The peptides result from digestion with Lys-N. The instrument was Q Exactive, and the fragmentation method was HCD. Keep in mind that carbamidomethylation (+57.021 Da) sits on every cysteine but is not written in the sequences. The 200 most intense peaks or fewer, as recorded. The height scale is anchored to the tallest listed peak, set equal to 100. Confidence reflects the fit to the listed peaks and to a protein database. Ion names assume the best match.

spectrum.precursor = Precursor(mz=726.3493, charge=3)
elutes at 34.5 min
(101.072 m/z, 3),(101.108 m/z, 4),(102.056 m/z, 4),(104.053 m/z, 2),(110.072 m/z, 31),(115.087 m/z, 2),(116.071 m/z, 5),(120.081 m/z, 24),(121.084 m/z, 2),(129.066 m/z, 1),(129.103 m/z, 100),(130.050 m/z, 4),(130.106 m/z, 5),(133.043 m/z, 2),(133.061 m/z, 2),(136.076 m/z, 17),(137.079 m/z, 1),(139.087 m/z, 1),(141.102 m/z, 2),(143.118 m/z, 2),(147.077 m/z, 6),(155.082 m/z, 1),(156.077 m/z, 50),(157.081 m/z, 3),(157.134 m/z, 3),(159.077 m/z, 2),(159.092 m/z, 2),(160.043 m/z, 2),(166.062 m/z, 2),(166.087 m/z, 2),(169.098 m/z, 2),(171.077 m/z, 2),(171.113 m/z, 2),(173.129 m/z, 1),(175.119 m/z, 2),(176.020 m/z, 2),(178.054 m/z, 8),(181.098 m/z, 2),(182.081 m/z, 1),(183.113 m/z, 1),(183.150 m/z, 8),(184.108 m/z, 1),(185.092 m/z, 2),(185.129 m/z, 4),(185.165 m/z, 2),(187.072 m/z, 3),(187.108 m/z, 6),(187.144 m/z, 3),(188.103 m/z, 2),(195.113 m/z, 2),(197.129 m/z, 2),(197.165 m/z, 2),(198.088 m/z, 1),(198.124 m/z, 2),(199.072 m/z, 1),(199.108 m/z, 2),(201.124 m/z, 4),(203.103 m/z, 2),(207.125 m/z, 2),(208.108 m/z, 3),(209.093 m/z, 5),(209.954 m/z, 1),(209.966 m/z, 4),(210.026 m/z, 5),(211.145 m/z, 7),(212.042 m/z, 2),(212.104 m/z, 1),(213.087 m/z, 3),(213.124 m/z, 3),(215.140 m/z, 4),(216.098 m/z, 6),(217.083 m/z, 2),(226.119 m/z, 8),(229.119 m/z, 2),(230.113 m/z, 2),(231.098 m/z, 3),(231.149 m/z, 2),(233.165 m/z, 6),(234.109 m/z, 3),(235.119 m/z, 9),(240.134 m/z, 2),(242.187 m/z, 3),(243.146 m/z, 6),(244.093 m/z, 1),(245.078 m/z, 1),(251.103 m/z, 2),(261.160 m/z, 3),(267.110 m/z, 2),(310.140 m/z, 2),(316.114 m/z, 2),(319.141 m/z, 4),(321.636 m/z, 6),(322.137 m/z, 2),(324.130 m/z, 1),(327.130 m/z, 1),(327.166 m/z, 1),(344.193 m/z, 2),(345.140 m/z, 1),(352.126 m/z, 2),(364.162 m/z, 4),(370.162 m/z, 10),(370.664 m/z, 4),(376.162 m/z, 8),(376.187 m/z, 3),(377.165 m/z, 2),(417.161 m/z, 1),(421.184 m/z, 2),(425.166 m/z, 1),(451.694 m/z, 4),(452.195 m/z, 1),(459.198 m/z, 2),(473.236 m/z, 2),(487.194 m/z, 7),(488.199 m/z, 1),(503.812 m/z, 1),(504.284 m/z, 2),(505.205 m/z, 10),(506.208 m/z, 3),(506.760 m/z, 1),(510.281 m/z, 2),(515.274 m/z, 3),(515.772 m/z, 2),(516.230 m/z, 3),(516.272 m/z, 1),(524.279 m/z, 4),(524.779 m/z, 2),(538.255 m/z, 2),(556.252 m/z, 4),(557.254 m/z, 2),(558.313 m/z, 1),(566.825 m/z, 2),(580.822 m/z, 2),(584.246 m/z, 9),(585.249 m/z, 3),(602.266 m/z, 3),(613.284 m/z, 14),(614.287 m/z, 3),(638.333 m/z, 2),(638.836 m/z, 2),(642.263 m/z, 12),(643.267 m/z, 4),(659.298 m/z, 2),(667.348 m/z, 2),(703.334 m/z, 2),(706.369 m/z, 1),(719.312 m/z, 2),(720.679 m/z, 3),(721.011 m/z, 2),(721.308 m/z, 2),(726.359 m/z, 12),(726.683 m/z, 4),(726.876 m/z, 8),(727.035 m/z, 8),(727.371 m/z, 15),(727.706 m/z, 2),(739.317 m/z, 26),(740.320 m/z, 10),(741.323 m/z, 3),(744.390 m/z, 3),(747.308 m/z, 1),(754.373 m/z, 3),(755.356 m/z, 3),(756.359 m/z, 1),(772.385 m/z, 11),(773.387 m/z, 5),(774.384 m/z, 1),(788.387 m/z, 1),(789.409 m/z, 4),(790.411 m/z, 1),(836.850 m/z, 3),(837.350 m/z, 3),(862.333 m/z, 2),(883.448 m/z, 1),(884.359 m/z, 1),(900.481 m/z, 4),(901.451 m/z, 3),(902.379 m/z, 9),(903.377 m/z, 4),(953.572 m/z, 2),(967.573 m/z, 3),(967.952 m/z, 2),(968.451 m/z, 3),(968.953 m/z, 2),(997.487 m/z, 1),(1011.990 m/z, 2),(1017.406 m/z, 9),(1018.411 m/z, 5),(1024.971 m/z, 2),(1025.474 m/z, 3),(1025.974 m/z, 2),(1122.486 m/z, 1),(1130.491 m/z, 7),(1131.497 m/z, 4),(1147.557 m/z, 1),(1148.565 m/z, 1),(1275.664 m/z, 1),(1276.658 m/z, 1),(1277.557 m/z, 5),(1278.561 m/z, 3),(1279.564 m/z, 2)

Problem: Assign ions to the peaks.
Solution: y1 at 156.077, y2 at 319.141, y3 at 376.162, y4 at 505.205, y5 at 642.263, y5++ at 321.636, y6 at 739.317, y6++ at 370.162, y7 at 902.379, y7++ at 451.694, y8 at 1017.406, y9 at 1130.491, y10 at 1277.557, y11++ at 703.334, y13++ at 788.387, y16++ at 967.952, y17++ at 1024.971, b2 at 243.146, b3 at 344.193, b4 at 473.236, b6 at 659.298, b7 at 772.385, b8 at 900.481, b9++ at 524.279, b10++ at 580.822, b11 at 1275.664, b11++ at 638.333, b15++ at 901.451, y4-H2O at 487.194, y6-H2O at 721.308, b2-NH3 at 226.119, b3-NH3 at 327.166, b7-H2O at 754.373, b7-NH3 at 755.356, b8-NH3 at 883.448, b9-H2O++ at 515.274, a1 at 101.108, a7 at 744.390, parent-NH3+++ at 720.679, GL-CO internal at 143.118, EG-CO internal at 159.077, GL internal at 171.113, EG internal at 187.072, NT-CO internal at 188.103, NT-H2O internal at 198.088, LD-CO internal at 201.124, TE-CO internal at 203.103, PH-CO internal at 207.125, TE-H2O internal at 213.087, NT internal at 216.098, LD internal at 229.119, TE internal at 231.098, FL-CO internal at 233.165, PH internal at 235.119, LK internal at 242.187, FL internal at 261.160, HE internal at 267.110, EEG internal at 316.114, HEG internal at 324.130, NTE-H2O internal at 327.130, NTE internal at 345.140, PHE internal at 364.162, FLD internal at 376.187, TEEG internal at 417.161, PHEG internal at 421.184, KFLD internal at 504.284, PHEGY internal at 584.246, imm(E) at 102.056, imm(H) at 110.072, imm(F) at 120.081, imm(Y) at 136.076, imm(F) isotope at 121.084, imm(Y) isotope at 137.079, y1 isotope at 157.081, y5++ isotope at 322.137, y6++ isotope at 370.664, y3 isotope at 377.165, y7++ isotope at 452.195, y4-H2O isotope at 488.199, y4 isotope at 506.208, b9-H2O++ isotope at 515.772, b9-H2O++ 2nd isotope at 516.272, b9++ isotope at 524.779, PHEGY internal isotope at 585.249, b11++ isotope at 638.836, y5 isotope at 643.267, parent-NH3+++ isotope at 721.011, y6 isotope at 740.320, y6 2nd isotope at 741.323, b7-NH3 isotope at 756.359, b7 isotope at 773.387, b7 2nd isotope at 774.384, y7 isotope at 903.377, y16++ isotope at 968.451, y16++ 2nd isotope at 968.953, y8 isotope at 1018.411, y17++ isotope at 1025.474, y17++ 2nd isotope at 1025.974, y9 isotope at 1131.497, b11 isotope at 1276.658, y10 isotope at 1278.561, y10 2nd isotope at 1279.564

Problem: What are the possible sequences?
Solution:
#1 KNTEEGLKFLDYPHEGYH (99%)

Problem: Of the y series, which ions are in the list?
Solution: y1, y2, y3, y4, y5, y6, y7, y8, y9, y10, y11, y13, y16 and y17.

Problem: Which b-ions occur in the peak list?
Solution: b2, b3, b4, b6, b7, b8, b9, b10, b11 and b15.

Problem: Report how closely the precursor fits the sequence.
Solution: The error is +1.6 ppm, given a calculated m/z of 726.3481.